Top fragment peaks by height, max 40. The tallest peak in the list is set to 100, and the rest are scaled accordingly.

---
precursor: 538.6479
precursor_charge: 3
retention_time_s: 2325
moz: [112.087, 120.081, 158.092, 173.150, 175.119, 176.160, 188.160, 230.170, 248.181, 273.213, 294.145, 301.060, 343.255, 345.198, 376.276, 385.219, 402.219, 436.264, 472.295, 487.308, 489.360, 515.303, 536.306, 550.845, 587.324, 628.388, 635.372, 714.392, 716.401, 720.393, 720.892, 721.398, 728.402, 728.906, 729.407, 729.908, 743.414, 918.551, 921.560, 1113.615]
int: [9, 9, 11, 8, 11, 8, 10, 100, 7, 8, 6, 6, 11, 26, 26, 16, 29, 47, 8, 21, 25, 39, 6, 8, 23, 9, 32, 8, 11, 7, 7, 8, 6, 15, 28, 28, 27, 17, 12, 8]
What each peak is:
y1 175.119
y3 385.219
y5²⁺ 436.264
y9²⁺ 635.372
b1 345.198
b2 402.219
b3 515.303
b4 628.388
b5 743.414
b6²⁺ 550.845
y1-NH3 158.092
a3 487.308
Imm-R-NH3 112.087
intact tag 230.170
Candidate peptides:
  [TMT6plex]-DGIIDK[TMT6plex]ED[Dehydrated]LR [85%]
Formula: C65[13C]8H122N16[15N]2O22; Calculated monoisotopic mass: 1612.9190 Da; Precursor error: +1.8 ppm; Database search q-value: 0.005

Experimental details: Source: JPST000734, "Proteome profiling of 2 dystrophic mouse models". Sample organism: Mus musculus. The sample: strain: C57BL/6 background; material: tibialis anterior muscle; health: mixed: healthy and Duchenne muscular dystrophy models; time: 80 weeks of age; multiplexed genotypes: wild type, mdx, mdx52 (3 mice each); fraction: IEF fraction 48. The peptides result from digestion with trypsin. How were the spectra acquired? On Q Exactive, using HCD.